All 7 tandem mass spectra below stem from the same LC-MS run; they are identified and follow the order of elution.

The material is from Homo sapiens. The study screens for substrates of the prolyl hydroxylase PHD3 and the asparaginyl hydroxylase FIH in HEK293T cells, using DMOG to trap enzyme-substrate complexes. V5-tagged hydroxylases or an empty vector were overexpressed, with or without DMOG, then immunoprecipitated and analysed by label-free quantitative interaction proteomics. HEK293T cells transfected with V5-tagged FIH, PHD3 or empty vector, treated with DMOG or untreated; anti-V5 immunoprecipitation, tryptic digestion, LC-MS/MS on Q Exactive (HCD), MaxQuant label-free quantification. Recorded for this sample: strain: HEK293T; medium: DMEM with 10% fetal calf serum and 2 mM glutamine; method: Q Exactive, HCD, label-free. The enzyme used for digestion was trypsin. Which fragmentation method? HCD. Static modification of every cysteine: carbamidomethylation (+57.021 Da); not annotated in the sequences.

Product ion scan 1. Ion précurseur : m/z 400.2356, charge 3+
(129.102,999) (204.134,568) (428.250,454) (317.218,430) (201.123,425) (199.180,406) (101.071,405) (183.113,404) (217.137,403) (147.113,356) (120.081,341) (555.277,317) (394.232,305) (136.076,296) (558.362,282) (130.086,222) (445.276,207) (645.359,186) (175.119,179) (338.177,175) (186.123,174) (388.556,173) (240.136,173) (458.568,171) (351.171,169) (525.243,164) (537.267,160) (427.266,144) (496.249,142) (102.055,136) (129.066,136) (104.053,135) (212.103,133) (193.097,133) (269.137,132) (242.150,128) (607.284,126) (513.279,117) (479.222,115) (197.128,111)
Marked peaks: 147.113 (y1+) | 204.134 (y2+) | 317.218 (y3+) | 445.276 (y4+) | 558.362 (y5+) | 513.279 (b4+) | 129.102 (y1-H2O+) | 130.086 (y1-NH3+) | 186.123 (y2-H2O+) | 427.266 (y4-H2O+) | 428.250 (y4-NH3+) | 240.136 (b2-NH3+) | 120.081 (b2-H2O++) | 496.249 (b4-NH3+) | 101.071 (a1+) | 394.232 (precursor-H2O+++)
Peptide matches:
* QKQQQLQLGK, probability 0.99

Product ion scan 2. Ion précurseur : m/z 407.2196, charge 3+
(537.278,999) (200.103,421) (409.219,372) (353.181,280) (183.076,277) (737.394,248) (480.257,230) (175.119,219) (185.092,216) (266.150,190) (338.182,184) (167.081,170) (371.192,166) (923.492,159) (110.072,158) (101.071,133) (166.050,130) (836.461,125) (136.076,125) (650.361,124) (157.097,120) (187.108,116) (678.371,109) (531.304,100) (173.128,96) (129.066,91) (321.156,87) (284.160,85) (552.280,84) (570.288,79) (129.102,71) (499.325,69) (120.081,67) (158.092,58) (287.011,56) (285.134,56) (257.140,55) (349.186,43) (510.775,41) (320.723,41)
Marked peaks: 175.119 (y1+) | 338.182 (y2+) | 409.219 (y3+) | 480.257 (y4+) | 537.278 (y5+) | 650.361 (y6+) | 737.394 (y7+) | 836.461 (y8+) | 923.492 (y9+) | 510.775 (y10++) | 200.103 (b2+) | 570.288 (b6+) | 158.092 (y1-NH3+) | 321.156 (y2-NH3+) | 183.076 (b2-NH3+) | 552.280 (b6-H2O+) | 129.066 (int(GA)) | 157.097 (int(PS-CO)) | 167.081 (int(PS-H2O)) | 185.092 (int(PS)) | 187.108 (int(SV)) | 266.150 (int(PSV-H2O)) | 284.160 (int(PSV)) | 371.192 (int(PSVS)) | 101.071 (Q immonium) | 136.076 (Y immonium)
Peptide matches:
* AQPSVSLGAAYR, probability 0.99

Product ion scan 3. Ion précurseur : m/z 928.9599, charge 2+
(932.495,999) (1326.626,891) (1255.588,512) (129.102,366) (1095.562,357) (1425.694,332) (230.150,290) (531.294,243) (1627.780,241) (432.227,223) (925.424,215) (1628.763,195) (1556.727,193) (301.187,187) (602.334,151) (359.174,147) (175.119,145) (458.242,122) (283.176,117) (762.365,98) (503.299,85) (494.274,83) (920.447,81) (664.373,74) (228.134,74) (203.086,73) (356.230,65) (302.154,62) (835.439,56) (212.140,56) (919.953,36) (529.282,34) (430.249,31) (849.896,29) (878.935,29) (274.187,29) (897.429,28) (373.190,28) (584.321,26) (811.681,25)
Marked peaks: 175.119 (y1+) | 274.187 (y2+) | 494.274 (y4+) | 664.373 (y6+) | 835.439 (y8+) | 932.495 (y9+) | 1095.562 (y10+) | 1255.588 (y11+) | 1326.626 (y12+) | 1425.694 (y13+) | 1556.727 (y14+) | 1627.780 (y15+) | 230.150 (b2+) | 301.187 (b3+) | 432.227 (b4+) | 531.294 (b5+) | 602.334 (b6+) | 762.365 (b7+) | 925.424 (b8+) | 458.242 (y9-NH3++) | 212.140 (b2-H2O+) | 283.176 (b3-H2O+) | 584.321 (b6-H2O+) | 503.299 (a5+) | 897.429 (a8+) | 919.953 (precursor-H2O++) | 920.447 (precursor-NH3++) | 203.086 (int(AM)) | 228.134 (int(GLG)) | 302.154 (int(AMV)) | 373.190 (int(AMVA)) | 430.249 (int(KAMV))
Peptide matches:
* TKAMVACYPGNGLGYVR, probability 0.99

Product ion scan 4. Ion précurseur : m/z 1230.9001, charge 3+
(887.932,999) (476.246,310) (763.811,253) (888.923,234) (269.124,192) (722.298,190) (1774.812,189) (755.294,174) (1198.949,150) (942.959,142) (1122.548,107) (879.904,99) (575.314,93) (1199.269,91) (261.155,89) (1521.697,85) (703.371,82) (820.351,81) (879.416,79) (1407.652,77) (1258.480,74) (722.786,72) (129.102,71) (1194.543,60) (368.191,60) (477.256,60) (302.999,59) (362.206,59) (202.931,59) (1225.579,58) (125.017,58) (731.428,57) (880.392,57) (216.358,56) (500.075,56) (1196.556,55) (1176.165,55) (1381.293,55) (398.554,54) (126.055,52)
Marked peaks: 261.155 (y2+) | 362.206 (y3+) | 476.246 (y4+) | 575.314 (y5+) | 703.371 (y6+) | 1122.548 (y10+) | 1407.652 (y13+) | 1521.697 (y14+) | 887.932 (y17++) | 129.102 (y1-H2O+) | 879.416 (y17-NH3++) | 942.959 (y18-H2O++) | 269.124 (int(GPN)) | 368.191 (int(PGVN))
Peptide matches:
* CSGPNGQANGDTVNATLMQPGVNGPMGTNFQVNTNK, probability 0.90

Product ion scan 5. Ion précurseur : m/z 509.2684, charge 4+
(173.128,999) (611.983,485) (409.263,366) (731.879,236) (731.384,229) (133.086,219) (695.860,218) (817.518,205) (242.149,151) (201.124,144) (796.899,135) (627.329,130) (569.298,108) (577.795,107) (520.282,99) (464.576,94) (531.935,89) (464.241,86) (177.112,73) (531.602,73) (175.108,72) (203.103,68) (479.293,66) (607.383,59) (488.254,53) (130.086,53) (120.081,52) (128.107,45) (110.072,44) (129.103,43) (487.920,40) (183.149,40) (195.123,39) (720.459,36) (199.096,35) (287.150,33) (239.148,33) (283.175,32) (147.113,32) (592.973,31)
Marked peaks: 520.282 (y9++) | 577.795 (y10++) | 627.329 (y11++) | 695.860 (y12++) | 464.241 (y12+++) | 731.384 (y13++) | 487.920 (y13+++) | 796.899 (y14++) | 531.602 (y14+++) | 569.298 (y15+++) | 592.973 (y16+++) | 611.983 (y17+++) | 201.124 (b2+) | 173.128 (a2+) | 242.149 (int(IGA)) | 110.072 (H immonium) | 464.576 (y12+++ isotope) | 488.254 (y13+++ isotope) | 531.935 (y14+++ isotope) | 731.879 (y13++ isotope)
Peptide matches:
* SIGALMAHVDAVIRHCAGR, probability 0.99

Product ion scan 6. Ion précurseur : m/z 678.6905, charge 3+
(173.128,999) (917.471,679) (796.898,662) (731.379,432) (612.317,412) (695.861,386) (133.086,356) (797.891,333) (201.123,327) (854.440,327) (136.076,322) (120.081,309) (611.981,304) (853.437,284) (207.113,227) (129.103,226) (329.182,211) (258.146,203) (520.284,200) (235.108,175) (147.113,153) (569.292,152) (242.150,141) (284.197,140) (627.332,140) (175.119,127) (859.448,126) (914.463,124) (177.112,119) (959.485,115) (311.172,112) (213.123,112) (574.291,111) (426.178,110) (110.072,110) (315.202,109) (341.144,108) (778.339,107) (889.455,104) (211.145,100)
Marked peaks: 175.119 (y1+) | 520.284 (y9++) | 627.332 (y11++) | 695.861 (y12++) | 731.379 (y13++) | 796.898 (y14++) | 853.437 (y15++) | 917.471 (y17++) | 611.981 (y17+++) | 201.123 (b2+) | 258.146 (b3+) | 329.182 (b4+) | 311.172 (b4-H2O+) | 173.128 (a2+) | 242.150 (int(IGA)) | 284.197 (int(AVI)) | 110.072 (H immonium) | 612.317 (y17+++ isotope)
Peptide matches:
* SIGALMAHVDAVIRHCAGR, probability 0.99

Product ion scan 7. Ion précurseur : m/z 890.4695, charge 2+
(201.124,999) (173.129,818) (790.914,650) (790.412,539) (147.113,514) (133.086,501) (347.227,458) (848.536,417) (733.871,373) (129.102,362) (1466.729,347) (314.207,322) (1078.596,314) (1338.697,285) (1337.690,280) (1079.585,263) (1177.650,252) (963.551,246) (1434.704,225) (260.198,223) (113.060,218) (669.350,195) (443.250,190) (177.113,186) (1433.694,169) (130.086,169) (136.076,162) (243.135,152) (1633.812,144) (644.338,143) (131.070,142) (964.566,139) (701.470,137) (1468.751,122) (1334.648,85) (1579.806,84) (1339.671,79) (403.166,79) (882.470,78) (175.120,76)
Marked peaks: 147.113 (y1+) | 260.198 (y2+) | 347.227 (y3+) | 701.470 (y6+) | 848.536 (y7+) | 963.551 (y8+) | 1078.596 (y9+) | 1177.650 (y10+) | 1337.690 (y11+) | 669.350 (y11++) | 1466.729 (y12+) | 733.871 (y12++) | 1579.806 (y13+) | 790.412 (y13++) | 201.124 (b2+) | 314.207 (b3+) | 443.250 (b4+) | 1334.648 (b11+) | 1433.694 (b12+) | 1633.812 (b14+) | 129.102 (y1-H2O+) | 130.086 (y1-NH3+) | 173.129 (a2+) | 243.135 (int(IE)) | 403.166 (int(IEC)) | 790.914 (y13++ isotope) | 1338.697 (y11+ isotope) | 1434.704 (b12+ isotope)
Peptide matches:
* SIIECVDDFRVVSLK, probability 0.99